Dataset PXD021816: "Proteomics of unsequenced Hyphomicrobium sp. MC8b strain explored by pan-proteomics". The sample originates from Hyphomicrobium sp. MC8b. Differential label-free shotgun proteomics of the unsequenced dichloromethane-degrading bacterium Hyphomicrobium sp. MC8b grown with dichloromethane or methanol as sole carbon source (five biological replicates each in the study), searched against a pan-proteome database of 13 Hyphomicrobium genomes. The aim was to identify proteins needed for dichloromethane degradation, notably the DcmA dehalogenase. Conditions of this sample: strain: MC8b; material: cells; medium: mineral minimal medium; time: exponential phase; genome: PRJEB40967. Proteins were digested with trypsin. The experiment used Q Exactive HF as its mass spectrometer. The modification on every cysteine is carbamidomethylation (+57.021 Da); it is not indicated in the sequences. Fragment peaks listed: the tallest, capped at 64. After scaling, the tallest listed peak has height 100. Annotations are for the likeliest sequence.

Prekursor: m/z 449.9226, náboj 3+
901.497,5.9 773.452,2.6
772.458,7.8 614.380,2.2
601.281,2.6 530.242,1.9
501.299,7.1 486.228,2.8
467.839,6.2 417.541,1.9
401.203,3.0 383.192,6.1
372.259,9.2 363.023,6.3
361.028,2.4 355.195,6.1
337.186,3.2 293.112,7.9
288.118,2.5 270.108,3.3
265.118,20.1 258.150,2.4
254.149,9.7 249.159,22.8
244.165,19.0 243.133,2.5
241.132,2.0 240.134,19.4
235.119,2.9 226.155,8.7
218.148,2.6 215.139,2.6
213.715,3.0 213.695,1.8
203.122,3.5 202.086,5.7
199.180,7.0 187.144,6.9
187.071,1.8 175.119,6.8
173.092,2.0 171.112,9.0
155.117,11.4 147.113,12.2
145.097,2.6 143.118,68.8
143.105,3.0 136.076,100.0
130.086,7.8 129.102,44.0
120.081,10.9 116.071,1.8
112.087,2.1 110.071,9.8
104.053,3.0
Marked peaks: 136.08 [Y immonium], 143.12 [a2], 129.10 [y1-H2O], 265.12 [internal YE-CO], 244.17 [y2], 147.11 [y1], 372.26 [y3], 171.11 [b2], 226.16 [y2-H2O], 293.11 [internal YE], 772.46 [y7], 130.09 [y1-NH3], 501.30 [y4], 187.14 [internal TL-CO], 355.20 [internal EKP], 901.50 [y8], 270.11 [internal EGT-H2O], 337.19 [internal EKP-H2O], 401.20 [internal EGTL], 215.14 [internal TL], 288.12 [internal EGT], 243.13 [internal LE], 614.38 [y5], 187.07 [internal EG]
Candidate: GLIYEGTLEKPK
Confidence: high, 99%
Close rivals: -
Chemical formula: C62H102N14O19; Cleavages seen: 8 of 11; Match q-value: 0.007; Order not fixed by the main ion series: G1-L2, I3-Y4, G6-T7